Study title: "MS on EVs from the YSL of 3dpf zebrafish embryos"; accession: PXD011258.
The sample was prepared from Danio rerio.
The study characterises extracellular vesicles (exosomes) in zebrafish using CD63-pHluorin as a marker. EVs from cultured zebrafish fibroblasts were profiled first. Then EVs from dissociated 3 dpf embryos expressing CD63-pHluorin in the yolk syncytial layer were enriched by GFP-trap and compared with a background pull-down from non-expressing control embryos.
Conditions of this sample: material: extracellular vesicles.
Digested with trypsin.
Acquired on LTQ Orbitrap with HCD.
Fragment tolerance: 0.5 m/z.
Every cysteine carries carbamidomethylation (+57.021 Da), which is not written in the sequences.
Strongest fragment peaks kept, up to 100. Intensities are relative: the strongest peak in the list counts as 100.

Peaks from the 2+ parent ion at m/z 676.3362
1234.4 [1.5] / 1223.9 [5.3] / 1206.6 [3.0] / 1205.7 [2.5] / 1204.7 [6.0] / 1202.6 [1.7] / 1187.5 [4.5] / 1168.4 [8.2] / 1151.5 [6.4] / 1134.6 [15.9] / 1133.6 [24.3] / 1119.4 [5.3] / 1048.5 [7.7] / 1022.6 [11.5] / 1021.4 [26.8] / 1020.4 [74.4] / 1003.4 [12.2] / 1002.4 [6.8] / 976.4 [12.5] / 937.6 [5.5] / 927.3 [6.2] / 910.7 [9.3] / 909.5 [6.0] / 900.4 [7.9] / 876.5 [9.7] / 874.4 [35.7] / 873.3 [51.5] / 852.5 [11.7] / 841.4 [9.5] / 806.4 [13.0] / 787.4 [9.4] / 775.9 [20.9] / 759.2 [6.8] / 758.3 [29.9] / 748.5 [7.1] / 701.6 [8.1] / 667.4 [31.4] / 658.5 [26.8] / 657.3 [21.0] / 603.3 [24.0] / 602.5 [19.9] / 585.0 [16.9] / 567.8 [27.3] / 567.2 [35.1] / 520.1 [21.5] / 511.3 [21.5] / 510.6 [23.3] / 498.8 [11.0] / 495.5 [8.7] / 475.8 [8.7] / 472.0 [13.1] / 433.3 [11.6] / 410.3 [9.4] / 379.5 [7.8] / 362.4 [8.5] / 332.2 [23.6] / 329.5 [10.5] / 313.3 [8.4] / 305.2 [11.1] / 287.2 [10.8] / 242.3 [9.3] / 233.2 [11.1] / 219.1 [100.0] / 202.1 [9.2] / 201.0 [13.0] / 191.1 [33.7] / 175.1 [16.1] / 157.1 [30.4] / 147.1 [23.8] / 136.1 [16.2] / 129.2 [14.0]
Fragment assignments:
y1 +K 147.1
y3 +AS 305.2
y4 +Q 433.3
y5 +S 520.1
y6 +H 657.3
y7 +T 758.3
y8 +D 873.3
y9 +F 1020.4
y10 +L 1133.6
y10++ 567.2
y11 +A 1204.7
b2 +FA 219.1
b3 +L 332.2
y3-H2O 287.2
y9-H2O 1002.4
y9-NH3 1003.4
b2-H2O 201.0
a2 191.1
b11++ or y11++ 603.3
precursor-H2O++ 667.4
y7 M+1 759.2
y8 M+1 874.4
y9 M+1 1021.4
y10 M+1 1134.6
What it could be:
- FALFDTHSQASK [secure, 99%]
Modifications: none; Calculated mass: 1350.6568 Da; Error: +0.8 ppm; Intensity explained: 55%; Bond coverage: 10 of 11; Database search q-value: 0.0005